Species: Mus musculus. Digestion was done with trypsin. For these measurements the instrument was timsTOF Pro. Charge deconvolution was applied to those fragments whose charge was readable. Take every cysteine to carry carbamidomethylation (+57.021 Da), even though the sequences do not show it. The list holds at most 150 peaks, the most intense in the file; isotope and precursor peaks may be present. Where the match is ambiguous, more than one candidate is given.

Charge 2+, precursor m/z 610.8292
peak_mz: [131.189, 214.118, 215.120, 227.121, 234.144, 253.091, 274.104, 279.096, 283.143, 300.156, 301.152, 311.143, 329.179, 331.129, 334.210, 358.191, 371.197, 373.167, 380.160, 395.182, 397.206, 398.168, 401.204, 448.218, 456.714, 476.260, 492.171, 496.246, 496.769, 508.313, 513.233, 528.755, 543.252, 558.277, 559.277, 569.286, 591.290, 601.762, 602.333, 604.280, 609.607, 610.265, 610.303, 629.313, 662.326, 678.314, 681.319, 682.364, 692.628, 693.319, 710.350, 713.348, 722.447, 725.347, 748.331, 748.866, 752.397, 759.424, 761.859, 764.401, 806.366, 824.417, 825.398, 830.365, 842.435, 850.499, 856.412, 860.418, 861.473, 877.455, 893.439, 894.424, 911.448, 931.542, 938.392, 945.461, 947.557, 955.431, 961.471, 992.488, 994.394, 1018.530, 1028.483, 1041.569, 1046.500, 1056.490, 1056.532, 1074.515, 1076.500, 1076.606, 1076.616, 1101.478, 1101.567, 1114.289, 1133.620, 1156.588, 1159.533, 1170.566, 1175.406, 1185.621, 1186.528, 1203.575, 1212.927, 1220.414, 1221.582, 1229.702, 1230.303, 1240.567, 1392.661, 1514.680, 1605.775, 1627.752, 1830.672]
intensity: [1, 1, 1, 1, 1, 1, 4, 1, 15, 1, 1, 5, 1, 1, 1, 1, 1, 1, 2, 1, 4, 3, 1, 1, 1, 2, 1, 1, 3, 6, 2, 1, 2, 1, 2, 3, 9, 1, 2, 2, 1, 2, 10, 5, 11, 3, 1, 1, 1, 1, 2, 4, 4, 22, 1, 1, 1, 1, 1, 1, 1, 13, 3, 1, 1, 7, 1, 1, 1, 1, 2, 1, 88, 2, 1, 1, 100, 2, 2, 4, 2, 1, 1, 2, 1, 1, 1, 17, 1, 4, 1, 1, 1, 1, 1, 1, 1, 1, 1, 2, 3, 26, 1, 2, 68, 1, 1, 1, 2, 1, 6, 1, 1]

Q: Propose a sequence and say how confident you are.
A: SGEPQK[hydroxyisobutyryl]FTLK (90%)

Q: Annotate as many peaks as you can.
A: 274.104 (b(3)) | 508.313 (y(4)) | 713.348 (b(6)) | 722.447 (y(5)) | 850.499 (y(6)) | 860.418 (b(7)) | 947.557 (y(7)) | 961.471 (b(8)) | 1056.532 (b(9)-H2O) | 1076.606 (y(8)) | 1133.620 (y(9))

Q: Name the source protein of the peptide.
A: Integrin beta-1 (Itgb1, P09055), residues 125 to 134.

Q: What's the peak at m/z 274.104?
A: Assignment for m/z 274.104: b(3), i.e. the first 3 residues (SGE), charge 1+.

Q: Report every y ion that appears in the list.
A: y4, y5, y6, y7, y8 and y9.

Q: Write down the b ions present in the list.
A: b3, b6, b7 and b8.